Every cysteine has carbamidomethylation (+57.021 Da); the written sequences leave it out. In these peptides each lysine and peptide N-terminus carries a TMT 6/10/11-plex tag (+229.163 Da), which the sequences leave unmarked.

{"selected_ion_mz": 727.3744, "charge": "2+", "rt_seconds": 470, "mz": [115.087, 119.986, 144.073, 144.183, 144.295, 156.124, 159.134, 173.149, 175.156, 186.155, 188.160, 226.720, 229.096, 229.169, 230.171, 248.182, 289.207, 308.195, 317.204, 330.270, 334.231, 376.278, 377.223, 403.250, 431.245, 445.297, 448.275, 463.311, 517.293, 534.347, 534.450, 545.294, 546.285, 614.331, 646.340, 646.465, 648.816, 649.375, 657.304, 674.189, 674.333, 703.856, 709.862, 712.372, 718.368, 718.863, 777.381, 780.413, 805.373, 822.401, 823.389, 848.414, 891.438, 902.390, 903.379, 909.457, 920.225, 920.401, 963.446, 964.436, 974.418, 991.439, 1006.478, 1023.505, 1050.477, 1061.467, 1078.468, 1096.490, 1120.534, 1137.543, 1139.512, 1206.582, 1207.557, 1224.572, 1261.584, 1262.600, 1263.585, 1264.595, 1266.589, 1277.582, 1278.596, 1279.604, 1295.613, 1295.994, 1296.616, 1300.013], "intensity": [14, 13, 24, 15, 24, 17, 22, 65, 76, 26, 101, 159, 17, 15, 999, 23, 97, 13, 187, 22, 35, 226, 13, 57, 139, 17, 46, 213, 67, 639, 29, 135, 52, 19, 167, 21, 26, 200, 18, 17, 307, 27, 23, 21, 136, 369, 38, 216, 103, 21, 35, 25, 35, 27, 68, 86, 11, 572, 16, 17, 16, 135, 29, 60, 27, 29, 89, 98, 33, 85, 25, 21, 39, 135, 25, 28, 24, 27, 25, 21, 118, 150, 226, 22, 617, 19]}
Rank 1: SNNEMDASK 90%
Precursor mass error: +4.0 ppm | Bonds covered: 8 of 8 | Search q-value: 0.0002 | Neutral mass: 1452.734 Da | Stretches of unproven order: none
Ion assignments: int(NN) (229.096) | whole tag (230.171) | a1+ (289.207) | b1+ (317.204) | y1+ (376.278) | a2+ (403.250) | b2+ (431.245) | y2-H2O+ (445.297) | y2+ (463.311) | a3+ (517.293) | y3+ (534.347) | b3+ (545.294) | a4+ (646.340) | y4+ (649.375) | b4-NH3+ (657.304) | b4+ (674.333) | parent-H2O++ (718.368) | parent-NH3++ (718.863) | a5+ (777.381) | y5+ (780.413) | b5+ (805.373) | y6-H2O+ (891.438) | b6-H2O+ (902.390) | b6-NH3+ (903.379) | y6+ (909.457) | b6+ (920.401) | a7+ (963.446) | a7+ M+1 (964.436) | b7-NH3+ (974.418) | b7+ (991.439) | y7-NH3+ (1006.478) | y7+ (1023.505) | a8+ (1050.477) | b8+ (1078.468) | y8+ (1137.543)

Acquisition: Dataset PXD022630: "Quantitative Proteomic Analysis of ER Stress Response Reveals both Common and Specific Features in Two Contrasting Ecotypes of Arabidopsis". Taxonomy: Arabidopsis thaliana. The proteins had been digested by trypsin. Mass spectrometer: Q Exactive. Fragmentation method: HCD.